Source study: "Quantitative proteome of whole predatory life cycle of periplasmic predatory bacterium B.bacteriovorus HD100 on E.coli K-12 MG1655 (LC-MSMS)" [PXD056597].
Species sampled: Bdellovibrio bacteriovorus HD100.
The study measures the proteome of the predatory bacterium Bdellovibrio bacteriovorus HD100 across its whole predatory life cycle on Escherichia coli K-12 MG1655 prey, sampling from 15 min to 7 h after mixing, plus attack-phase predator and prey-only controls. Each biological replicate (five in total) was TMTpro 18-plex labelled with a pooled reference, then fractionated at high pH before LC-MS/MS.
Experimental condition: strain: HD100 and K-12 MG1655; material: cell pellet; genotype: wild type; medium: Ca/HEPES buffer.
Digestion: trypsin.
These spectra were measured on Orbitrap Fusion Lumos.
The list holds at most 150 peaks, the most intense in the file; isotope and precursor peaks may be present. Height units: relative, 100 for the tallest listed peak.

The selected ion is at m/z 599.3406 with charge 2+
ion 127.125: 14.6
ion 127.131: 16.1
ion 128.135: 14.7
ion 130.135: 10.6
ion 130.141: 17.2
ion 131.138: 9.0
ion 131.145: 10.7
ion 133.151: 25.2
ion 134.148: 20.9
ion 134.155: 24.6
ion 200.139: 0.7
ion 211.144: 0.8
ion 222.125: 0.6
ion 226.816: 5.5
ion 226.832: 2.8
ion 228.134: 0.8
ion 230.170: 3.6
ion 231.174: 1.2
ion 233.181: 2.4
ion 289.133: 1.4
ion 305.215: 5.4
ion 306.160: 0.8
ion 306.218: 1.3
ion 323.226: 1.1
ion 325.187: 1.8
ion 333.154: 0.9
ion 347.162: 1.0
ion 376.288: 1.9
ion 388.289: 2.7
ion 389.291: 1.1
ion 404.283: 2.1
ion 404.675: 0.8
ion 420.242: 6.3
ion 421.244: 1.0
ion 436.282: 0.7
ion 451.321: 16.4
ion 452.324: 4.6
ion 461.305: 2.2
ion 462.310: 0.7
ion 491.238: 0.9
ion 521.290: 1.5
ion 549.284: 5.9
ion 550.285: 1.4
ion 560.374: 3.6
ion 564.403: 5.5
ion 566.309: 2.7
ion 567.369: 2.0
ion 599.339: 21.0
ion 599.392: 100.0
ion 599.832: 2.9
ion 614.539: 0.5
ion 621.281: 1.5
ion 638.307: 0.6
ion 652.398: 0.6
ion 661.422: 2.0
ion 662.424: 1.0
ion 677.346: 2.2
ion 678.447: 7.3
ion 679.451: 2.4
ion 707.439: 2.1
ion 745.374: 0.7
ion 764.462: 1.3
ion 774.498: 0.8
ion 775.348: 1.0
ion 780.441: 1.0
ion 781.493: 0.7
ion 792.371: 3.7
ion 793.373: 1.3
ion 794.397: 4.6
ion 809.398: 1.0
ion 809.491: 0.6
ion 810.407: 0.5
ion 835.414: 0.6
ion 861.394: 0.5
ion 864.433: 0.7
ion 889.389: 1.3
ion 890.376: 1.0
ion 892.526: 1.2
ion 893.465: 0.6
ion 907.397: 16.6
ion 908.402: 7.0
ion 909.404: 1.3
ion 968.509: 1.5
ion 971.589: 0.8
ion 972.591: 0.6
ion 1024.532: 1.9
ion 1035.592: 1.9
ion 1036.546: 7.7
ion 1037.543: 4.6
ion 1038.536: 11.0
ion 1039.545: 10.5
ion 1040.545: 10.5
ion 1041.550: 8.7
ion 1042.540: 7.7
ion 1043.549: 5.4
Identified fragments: y2 +MR 306.16, y4 +GQ 491.24, y5 +F 638.31, y7 +GV 794.40, b1 +[+304.2071]-V 404.28, b2 +G 461.31, b3 +V 560.37, b4 +F 707.44, b5 +G 764.46, b6 +Q 892.53, y2-NH3 289.13, y5-NH3 621.28, a1 376.29, a4 679.45, prec^2 599.34, intact tag 305.22, reporter ion 127.13, reporter ion 127.13, reporter ion 128.14, reporter ion 130.14, reporter ion 130.14, reporter ion 131.14, reporter ion 131.15, reporter ion 133.15, reporter ion 134.15, reporter ion 134.16, intact tag iso1 306.22, b2 iso1 462.31
Potential peptides: {"[+304.2071]-VGVFGQMR": "90%"}
Mods: a TMTpro tag on the N-terminus; Calculated monoisotopic mass: 1196.6661 Da; Mass error: +0.5 ppm; Bond coverage: 6 of 7; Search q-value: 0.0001; From protein: UDP-N-acetylmuramoyl-tripeptide--D-alanyl-D-alanine ligase (murF, Q6MIF5); Protein positions: 368-375; Protein's organism: Bdellovibrio bacteriovorus
Probable co-eluting peptide: [+304.2071]-DEQDDPLNLK[+304.2071], charge 3, m/z 599.00; its peaks: y1 451.32, b2 549.28, y2 564.40, b3 677.35, y3 678.45, b4 792.37, b5 907.40